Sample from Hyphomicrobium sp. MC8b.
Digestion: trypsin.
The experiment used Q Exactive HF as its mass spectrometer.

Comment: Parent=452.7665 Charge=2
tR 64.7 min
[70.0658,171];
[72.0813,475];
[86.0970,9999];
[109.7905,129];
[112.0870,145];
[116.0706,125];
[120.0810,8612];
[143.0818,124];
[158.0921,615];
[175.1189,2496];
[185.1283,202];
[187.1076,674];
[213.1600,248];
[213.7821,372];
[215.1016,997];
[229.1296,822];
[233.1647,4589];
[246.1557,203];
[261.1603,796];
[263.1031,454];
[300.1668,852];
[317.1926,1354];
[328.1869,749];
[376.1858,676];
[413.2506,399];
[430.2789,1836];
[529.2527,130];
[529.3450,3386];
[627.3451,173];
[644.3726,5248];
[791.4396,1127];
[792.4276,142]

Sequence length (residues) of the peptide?
It contains 8 residues.

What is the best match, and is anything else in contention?
  LFDVLAAR: 99%

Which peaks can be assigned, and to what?
175.1189	y1
246.1557	y2
317.1926	y3
430.2789	y4
529.3450	y5
644.3726	y6
791.4396	y7
261.1603	b2
376.1858	b3
158.0921	y1-NH3
229.1296	y2-NH3
300.1668	y3-NH3
413.2506	y4-NH3
627.3451	y6-NH3
233.1647	a2
143.0818	internal-AA
185.1283	internal-LA
187.1076	internal-DV-CO
213.1600	internal-VL
215.1016	internal-DV
263.1031	internal-FD
328.1869	internal-DVL
72.0813	Imm-V
86.0970	Imm-L/I
112.0870	Imm-R-NH3
120.0810	Imm-F

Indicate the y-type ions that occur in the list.
y1, y2, y3, y4, y5, y6 and y7.